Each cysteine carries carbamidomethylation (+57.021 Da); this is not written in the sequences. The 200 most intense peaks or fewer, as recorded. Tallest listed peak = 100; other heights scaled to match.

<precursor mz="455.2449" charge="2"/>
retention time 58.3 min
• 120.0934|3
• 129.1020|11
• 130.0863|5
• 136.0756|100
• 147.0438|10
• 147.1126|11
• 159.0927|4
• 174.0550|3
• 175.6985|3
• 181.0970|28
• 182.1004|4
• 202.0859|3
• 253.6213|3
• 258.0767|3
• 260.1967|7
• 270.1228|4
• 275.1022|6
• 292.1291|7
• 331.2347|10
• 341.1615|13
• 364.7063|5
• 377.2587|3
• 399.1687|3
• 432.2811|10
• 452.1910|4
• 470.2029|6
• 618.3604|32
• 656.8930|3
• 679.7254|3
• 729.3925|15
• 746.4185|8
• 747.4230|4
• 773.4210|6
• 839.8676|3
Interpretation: YQWTALK
Confidence: very strong, 99%
Modified residues: none
Chemical formula: C44H64N10O11
Theoretical neutral mass: 908.4756 Da
Precursor mass error: -0.4 ppm
Share of listed intensity explained: 68%
Cleavages seen: 6 of 6
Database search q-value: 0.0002
Source protein: Bifunctional arginine demethylase and lysyl-hydroxylase PSR (LOC113501895, A0A7E5WFT0)
Protein positions: 30-36
Observed mass: 908.475 Da
Residues the ladder does not order: none
What each peak is: 129.1020 is y1-H2O; 130.0863 is y1-NH3; 136.0756 is imm. Y; 147.1126 is y1; 159.0927 is imm. W; 260.1967 is y2; 275.1022 is b2-NH3; 292.1291 is b2; 331.2347 is y3; 364.7063 is y6-H2O^2; 432.2811 is y4; 618.3604 is y5; 729.3925 is y6-NH3; 746.4185 is y6; 747.4230 is y6 isotope

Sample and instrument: Material from Trichoplusia ni was analysed. Human UBR4/KCMF1/CALM1 E4 ubiquitin ligase complexes (wild type and deletions of the KCMF1 ZZ-DZB domain, the UBR4 BS2 domain or the UBR4 UBL domain) were purified from insect cells. LC-MS identified insect proteins that copurify with the complexes, looking for proteins lost on domain deletion. Digests with three proteases were used to map the native N-termini of the copurified proteins. Each run is a combined search result covering several complex variants. Complexes overexpressed in High Five cells, purified by HisTrap and size-exclusion chromatography; in-solution urea denaturation, DTT/IAA, digestion with trypsin, LysC or AspN (semi-specific N-terminal search); Orbitrap Exploris 480. Recorded for this sample: strain: High Five cells; material: purified recombinant human UBR4/KCMF1/CALM1 complex with copurified insect proteins; extract: HisTrap affinity and size-exclusion purification. The protein sample was treated with trypsin for digestion. Instrument: Orbitrap Exploris 480, HCD.